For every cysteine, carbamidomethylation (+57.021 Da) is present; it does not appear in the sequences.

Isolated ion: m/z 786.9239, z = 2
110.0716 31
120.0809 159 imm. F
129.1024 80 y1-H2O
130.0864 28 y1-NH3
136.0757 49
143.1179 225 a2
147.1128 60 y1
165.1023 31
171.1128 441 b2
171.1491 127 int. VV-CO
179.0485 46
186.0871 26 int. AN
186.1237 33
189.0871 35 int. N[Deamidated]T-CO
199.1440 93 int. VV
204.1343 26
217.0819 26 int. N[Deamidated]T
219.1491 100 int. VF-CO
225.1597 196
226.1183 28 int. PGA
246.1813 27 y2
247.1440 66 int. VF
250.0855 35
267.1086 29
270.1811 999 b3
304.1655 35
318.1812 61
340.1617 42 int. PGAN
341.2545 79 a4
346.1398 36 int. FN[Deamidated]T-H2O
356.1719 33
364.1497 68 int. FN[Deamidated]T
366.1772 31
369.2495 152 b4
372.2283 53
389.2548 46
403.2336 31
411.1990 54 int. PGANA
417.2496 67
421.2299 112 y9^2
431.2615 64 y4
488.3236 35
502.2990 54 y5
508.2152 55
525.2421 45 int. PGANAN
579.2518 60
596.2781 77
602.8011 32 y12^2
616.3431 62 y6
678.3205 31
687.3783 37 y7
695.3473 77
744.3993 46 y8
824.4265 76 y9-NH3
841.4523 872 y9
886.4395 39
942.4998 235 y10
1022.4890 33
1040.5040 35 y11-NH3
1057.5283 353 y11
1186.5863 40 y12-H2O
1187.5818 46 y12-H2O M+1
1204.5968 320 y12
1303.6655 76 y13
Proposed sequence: GIVVFN[Deamidated]TPGANANAVK
Estimated probability: 99%
Mods: deamidation on N6
Formula: C70H113N19O22
Mass error: +1.6 ppm
Bonds covered: 13 of 15

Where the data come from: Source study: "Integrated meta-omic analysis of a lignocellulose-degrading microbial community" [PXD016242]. The sample: organism: SEM1b microbial consortium (Ruminiclostridium thermocellum, Coprothermobacter proteolyticus, Methanothermobacter thermautotrophicus and others); material: cells from culture; medium: spruce cellulose medium; time: 23 h. enzyme=trypsin. Instrument: Q Exactive; fragmentation: HCD.